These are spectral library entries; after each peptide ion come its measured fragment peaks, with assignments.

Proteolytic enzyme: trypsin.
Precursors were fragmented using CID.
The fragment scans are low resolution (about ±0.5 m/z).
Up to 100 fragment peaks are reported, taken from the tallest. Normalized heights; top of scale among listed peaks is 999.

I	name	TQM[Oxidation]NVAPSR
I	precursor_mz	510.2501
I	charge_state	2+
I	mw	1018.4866
(170.08,13)
(175.30,11)
(195.06,27)
(203.08,15)
(230.06,223) = b2
(238.28,16)
(254.32,19)
(262.32,26) = y2
(267.36,13)
(309.54,12)
(311.13,12)
(322.13,10)
(323.50,20)
(329.37,11)
(339.20,15)
(340.74,15)
(359.30,974) = y3
(359.94,15)
(361.10,11)
(363.57,26)
(364.39,19)
(368.44,17)
(377.34,25) = b3
(395.66,109) = y7²⁺
(407.84,49)
(430.29,999) = y4
(431.29,21) = y4+i
(434.63,14)
(444.13,26)
(445.31,10)
(450.44,15)
(460.50,10)
(463.25,10)
(465.58,28)
(467.80,23)
(470.95,14)
(472.38,12)
(474.69,13)
(475.35,14)
(476.00,12)
(477.79,25)
(478.44,92)
(479.68,26)
(482.54,11)
(483.81,292)
(485.11,17)
(486.69,48)
(487.92,56)
(488.54,29)
(490.03,11)
(491.13,58) = b4
(491.80,102)
(492.61,215)
(493.48,69)
(494.65,21)
(495.33,13)
(499.12,13)
(501.47,939) = precursor-H2O²⁺
(502.37,84)
(504.24,25)
(527.18,16)
(528.49,22)
(529.36,77) = y5
(537.23,27)
(538.27,12)
(545.33,11)
(554.84,13)
(555.45,22)
(562.36,32) = a5
(572.35,85) = b5-H2O
(573.35,177) = b5-NH3
(590.41,384) = b5
(597.42,29)
(598.37,12)
(600.51,18)
(608.22,14)
(609.21,14)
(626.31,57) = y6-NH3
(627.35,24) = y6-NH3+i
(629.05,22)
(643.41,350) = y6
(644.41,99) = y6+i
(647.12,13)
(661.35,340) = b6
(662.58,22)
(671.51,10)
(726.04,23)
(726.82,15)
(750.07,28)
(757.91,17)
(790.51,779) = y7
(815.12,18)
(871.99,12)
(873.50,11)
$$$$
Match confidence: very high, 99%

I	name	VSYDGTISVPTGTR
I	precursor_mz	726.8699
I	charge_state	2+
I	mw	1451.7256
(332.22,18)
(465.33,40) = b4
(488.25,63)
(506.30,28)
(513.43,20)
(531.35,999) = y5
(532.34,184) = y5+i
(543.35,11)
(550.34,10)
(587.31,49)
(601.33,118)
(602.43,26)
(605.31,65) = b6-H2O
(616.21,18)
(619.34,62)
(620.43,21)
(623.43,18)
(624.78,48)
(625.45,35)
(630.44,177) = y6
(631.46,43) = y6+i
(634.02,121) = y12²⁺
(637.45,21)
(656.54,10)
(668.40,24)
(669.01,11)
(672.42,12)
(673.52,12)
(674.42,16)
(677.71,34)
(688.43,12)
(690.48,17)
(691.56,21)
(700.31,125)
(701.32,46)
(708.76,93)
(709.45,45)
(717.53,757) = y7
(718.57,246) = y7+i
(736.38,29) = b7
(773.53,65)
(774.50,24)
(787.39,75)
(788.44,30)
(791.35,29)
(792.49,12)
(805.46,40) = b8-H2O
(823.51,25) = b8
(830.60,218) = y8
(831.58,66) = y8+i
(868.43,20)
(869.46,15)
(877.65,11)
(886.45,264)
(887.55,69)
(904.46,200) = b9-H2O
(905.50,64) = b9-H2O+i
(922.64,68) = b9
(923.68,32) = b9+i
(931.68,57) = y9
(932.68,17) = y9+i
(970.77,17)
(988.63,110) = y10
(989.74,52) = y10+i
(1085.68,18)
(1086.77,10)
(1103.63,76) = y11
(1104.63,28) = y11+i
(1266.73,13)
$$$$
Match confidence: very high, 99%

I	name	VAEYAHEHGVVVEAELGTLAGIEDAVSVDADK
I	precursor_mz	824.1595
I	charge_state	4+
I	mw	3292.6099
(448.32,193) = y4
(547.37,217) = y5
(585.49,106)
(625.57,189)
(634.25,594) = y6
(635.22,163) = y6+i
(663.29,499)
(669.24,98)
(692.77,229)
(710.85,147)
(712.02,159)
(715.72,122)
(725.50,164)
(733.46,223) = y7
(746.73,127)
(749.52,113)
(759.33,105)
(760.49,197)
(776.98,124)
(780.13,107)
(788.55,181)
(792.70,114)
(802.63,167)
(803.59,187)
(804.57,160)
(806.56,362)
(807.50,249)
(811.17,301) = b15²⁺
(812.18,124)
(815.07,132)
(844.50,94)
(845.26,96)
(848.47,105)
(849.80,121)
(854.28,357)
(855.10,189)
(867.67,405) = b16²⁺
(878.67,146)
(881.78,150)
(884.37,114)
(886.79,149)
(887.71,999) = b26³⁺
(896.18,147) = b17²⁺
(910.80,220)
(913.25,115)
(916.63,400) = b27³⁺
(917.28,102)
(919.48,202) = y9
(920.81,293)
(923.42,111)
(925.81,155)
(927.08,103)
(928.23,200)
(937.68,501) = y19²⁺ or b8
(938.51,141)
(941.35,99)
(943.60,563)
(944.29,273)
(946.66,265) = b18²⁺
(948.73,170)
(949.72,441) = b28³⁺
(950.41,103)
(958.86,175)
(964.81,194)
(965.57,145)
(974.58,185)
(982.82,97)
(987.91,175)
(994.56,264) = b9
(1001.28,147)
(1003.17,531) = b19²⁺
(1005.92,184)
(1011.94,258)
(1014.72,103)
(1015.90,102)
(1017.92,179)
(1038.77,903) = b20²⁺
(1039.63,180)
(1044.28,130)
(1048.66,217) = y10
(1049.90,518) = b31³⁺
(1050.78,157)
(1053.71,143)
(1062.79,95)
(1067.25,830) = b21²⁺
(1068.12,180)
(1069.37,98)
(1091.88,98)
(1093.47,121) = b10
(1117.48,124)
(1129.18,135)
(1130.25,106)
(1162.93,129)
(1218.64,100) = y12
(1274.61,127)
(1281.45,413) = b25²⁺
(1282.24,104)
(1289.58,109) = y13
(1331.31,116)
(1365.41,98)
$$$$
Match confidence: very high, 99%